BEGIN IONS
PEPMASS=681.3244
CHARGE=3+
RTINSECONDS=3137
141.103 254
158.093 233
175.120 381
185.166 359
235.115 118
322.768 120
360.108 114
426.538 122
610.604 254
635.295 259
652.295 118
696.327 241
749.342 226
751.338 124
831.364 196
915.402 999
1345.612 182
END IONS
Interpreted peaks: y1-NH3 at 158.093 | y1 at 175.120 | a2 at 185.166 | y16+++ at 610.604 | y6 at 635.295 | int PAC(+57.02)RPN at 696.327 | y7 at 749.342 | y13++ at 751.338 | y14++ at 831.364 | y16++ at 915.402
Putative peptide: VLPAC(+57.02)RPNPC(+57.02)QNGGVC(+57.02)SR
Confidence in the match: 0.90
Runners-up: none in contention
PTMs: carbamidomethylation on C5, carbamidomethylation on C10 and carbamidomethylation on C16
Elemental formula: C81H136N30O26S3
Calculated monoisotopic mass: 2040.9404 Da
Precursor mass error: +5.4 ppm
Matched intensity: 76%
Bond coverage: 6 of 17
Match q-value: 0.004
Taxon: Mus musculus
Precursor neutral mass: 2040.951 Da
Order not shown by the fragments: V1-L2, P3-A4, R6-Q11, G13-S17

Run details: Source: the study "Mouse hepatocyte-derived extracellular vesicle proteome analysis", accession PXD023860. The sample was taken from Mus musculus. Conditions of this sample: strain: AML12; material: extracellular vesicles from hepatocyte conditioned medium; genotype: wild type; medium: serum-free medium; time: 48 h conditioning; extract: ultracentrifugation EV pellet. Digestion: trypsin. The instrument used was Q Exactive.